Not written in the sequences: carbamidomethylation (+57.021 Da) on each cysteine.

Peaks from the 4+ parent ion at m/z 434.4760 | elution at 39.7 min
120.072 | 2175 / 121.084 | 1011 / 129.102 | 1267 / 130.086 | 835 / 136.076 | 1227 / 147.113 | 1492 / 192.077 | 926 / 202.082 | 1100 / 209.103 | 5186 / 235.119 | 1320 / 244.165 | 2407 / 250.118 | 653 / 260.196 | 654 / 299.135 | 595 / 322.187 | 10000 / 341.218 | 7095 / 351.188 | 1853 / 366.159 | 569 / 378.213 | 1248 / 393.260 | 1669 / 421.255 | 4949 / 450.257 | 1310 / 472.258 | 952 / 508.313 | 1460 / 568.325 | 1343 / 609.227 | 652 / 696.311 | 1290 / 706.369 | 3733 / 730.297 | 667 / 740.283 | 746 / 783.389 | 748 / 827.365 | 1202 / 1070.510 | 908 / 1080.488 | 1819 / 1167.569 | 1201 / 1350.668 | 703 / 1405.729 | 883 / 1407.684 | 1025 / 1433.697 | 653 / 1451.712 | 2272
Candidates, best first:
1. AHLVFPSNYPHMPPK 99%
Monoisotopic mass: 1733.8712 Da
Bonds covered: 10 of 14
Species: Sordaria macrospora
Order not fixed by the main ion series: A1-H2, S7-Y9, P10-H11
Matched peaks:
129.102 y1-H2O
130.086 y1-NH3
136.076 immonium Y
147.113 y1
202.082 int SN
209.103 b2
235.119 int PH
244.165 y2
299.135 int PSN
322.187 b3
341.218 y3
366.159 int PHM
393.260 a4
421.255 b4
472.258 y4
568.325 b5
696.311 int PSNYPH
706.369 y6
1070.510 y9
1167.569 y10

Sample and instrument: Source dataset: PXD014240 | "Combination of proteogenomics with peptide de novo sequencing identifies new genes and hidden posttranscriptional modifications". The sample originates from Sordaria macrospora. Sample details: strain: R19027 (wild type); genotype: wild type; genome: PRJNA391581; material: mycelium; time: 7 days; medium: BMM liquid medium; method: trypsin digestion, pH 8. Digestion protease: trypsin.